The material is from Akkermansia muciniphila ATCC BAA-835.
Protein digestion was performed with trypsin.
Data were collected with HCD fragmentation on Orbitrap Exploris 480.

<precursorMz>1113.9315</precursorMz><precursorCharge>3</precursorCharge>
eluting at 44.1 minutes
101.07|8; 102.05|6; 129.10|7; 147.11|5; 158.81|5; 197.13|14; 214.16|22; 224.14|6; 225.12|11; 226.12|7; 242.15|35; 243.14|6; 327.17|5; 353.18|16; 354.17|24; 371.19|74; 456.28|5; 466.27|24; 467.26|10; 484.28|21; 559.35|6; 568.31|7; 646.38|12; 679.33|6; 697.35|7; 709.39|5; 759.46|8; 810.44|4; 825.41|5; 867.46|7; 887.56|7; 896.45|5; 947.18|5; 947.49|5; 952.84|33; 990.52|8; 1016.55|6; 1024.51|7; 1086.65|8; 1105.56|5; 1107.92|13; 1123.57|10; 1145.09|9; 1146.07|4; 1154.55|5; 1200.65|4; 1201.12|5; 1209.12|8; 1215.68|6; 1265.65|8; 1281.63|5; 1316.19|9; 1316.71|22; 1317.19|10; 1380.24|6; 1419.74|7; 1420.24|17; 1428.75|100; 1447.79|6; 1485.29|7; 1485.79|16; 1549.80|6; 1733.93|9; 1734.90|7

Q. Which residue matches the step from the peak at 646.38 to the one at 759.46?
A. The spacing of 113.08 matches leucine or isoleucine (L/I), whose residue mass is 113.08.

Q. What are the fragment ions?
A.
101.07: a1
102.05: imm E
129.10: y1-H2O
147.11: y1
214.16: a2
224.14: b2-H2O
225.12: b2-NH3
226.12: internal PGA
242.15: b2
243.14: internal LE
327.17: internal PGAT
353.18: b3-H2O
354.17: b3-NH3
371.19: b3
456.28: a4
466.27: b4-H2O
467.26: b4-NH3
484.28: b4
559.35: y5
568.31: internal PGATLQ
646.38: y6
709.39: b7
759.46: y7
810.44: b8
867.46: y16²⁺
887.56: y8
990.52: y28³⁺
1016.55: y19²⁺
1086.65: y10
1107.92: prec-H2O³⁺
1145.09: y21²⁺
1209.12: y22²⁺
1265.65: y23²⁺
1316.19: y24²⁺
1380.24: y26²⁺
1419.74: b27²⁺
1420.24: y27-NH3²⁺
1428.75: y27²⁺
1447.79: y13
1485.29: y28²⁺
1485.79: y28²⁺ M+1
1549.80: y29²⁺
1733.93: y16

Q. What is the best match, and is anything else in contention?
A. QLELPGATLQEQAQVSAQMTEAQKISGELIK
Estimated confidence: 90%